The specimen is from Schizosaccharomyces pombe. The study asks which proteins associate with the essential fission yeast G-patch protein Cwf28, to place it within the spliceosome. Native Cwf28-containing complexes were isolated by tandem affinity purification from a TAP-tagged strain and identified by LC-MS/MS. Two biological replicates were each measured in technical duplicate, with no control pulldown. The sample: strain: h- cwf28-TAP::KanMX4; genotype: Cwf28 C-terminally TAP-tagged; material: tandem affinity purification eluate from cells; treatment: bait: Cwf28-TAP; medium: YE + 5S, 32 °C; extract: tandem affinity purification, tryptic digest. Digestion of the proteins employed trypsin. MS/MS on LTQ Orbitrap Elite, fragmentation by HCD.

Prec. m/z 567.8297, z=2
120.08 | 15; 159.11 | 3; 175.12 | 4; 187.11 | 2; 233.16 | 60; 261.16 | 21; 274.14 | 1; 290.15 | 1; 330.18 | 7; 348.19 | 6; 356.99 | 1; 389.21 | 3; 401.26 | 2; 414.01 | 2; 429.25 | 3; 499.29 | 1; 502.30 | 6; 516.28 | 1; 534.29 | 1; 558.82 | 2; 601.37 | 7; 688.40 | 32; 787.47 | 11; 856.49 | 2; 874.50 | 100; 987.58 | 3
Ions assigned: y1+ +R at 175.12, y2+ +D at 290.15, y3+ +V at 389.21, y4+ +L at 502.30, y5+ +V at 601.37, y6+ +S at 688.40, y7+ +V at 787.47, y8+ +S at 874.50, y9+ +I at 987.58, b2+ +FI at 261.16, b3+ +S at 348.19, b5+ +VS at 534.29, y8-H2O+ at 856.49, b3-H2O+ at 330.18, b4-H2O+ at 429.25, b5-H2O+ at 516.28, a2+ at 233.16, prec-H2O++ at 558.82, SV-CO internal at 159.11, SV internal at 187.11, SVS internal at 274.14, immonium F at 120.08
Best match: FISVSVLVDR (very high)
Modified residues: none
Elemental formula: C52H87N13O15
Share of listed intensity explained: 98%
Backbone bonds with an ion: 9 of 9
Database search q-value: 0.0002
Stretches of unproven order: none